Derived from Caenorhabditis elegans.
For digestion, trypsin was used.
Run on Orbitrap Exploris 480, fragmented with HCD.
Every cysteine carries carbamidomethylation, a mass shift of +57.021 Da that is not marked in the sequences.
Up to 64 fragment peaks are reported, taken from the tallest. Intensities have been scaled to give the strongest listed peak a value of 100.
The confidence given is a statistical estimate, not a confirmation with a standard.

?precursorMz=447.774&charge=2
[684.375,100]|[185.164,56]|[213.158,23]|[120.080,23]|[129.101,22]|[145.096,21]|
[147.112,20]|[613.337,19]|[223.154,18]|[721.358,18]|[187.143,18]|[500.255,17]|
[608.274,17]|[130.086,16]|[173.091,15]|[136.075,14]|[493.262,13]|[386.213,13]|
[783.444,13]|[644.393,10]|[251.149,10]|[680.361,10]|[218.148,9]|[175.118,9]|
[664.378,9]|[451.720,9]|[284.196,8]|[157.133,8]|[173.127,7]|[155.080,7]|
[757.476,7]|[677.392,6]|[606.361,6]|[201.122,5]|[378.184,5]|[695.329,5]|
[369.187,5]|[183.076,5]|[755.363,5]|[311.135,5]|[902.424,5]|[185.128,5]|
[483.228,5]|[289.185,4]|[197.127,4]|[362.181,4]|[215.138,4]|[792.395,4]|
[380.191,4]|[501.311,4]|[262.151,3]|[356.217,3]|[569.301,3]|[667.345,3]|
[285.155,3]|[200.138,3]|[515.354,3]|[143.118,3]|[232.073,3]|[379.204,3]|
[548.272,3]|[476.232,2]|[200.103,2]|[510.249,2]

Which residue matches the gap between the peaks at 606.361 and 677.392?
Between the peaks lies a gap of 71.031, matching alanine (A), for which the residue mass is 71.037.

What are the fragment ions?
y1-H2O+ = 129.10 | y1-NH3+ = 130.09 | y1+ = 147.11 | y2-H2O+ = 200.14 | y2-NH3+ = 201.12 | y2+ = 218.15 | a2+ = 223.15 | b2+ = 251.15 | y3+ = 289.19 | b3-H2O+ = 362.18 | b3+ = 380.19 | y5+ = 515.35 | b5+ = 606.36 | y6+ = 644.39 | b6+ = 677.39 | y7+ = 757.48

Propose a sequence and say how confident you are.
HIEILAAK
Confidence: near certain, 99%
Other contenders: nothing close

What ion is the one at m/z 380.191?
m/z 380.191 is assigned as b3+, that is, the first 3 residues (HIE), charge 1+.

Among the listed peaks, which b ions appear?
b2, b3, b5 and b6.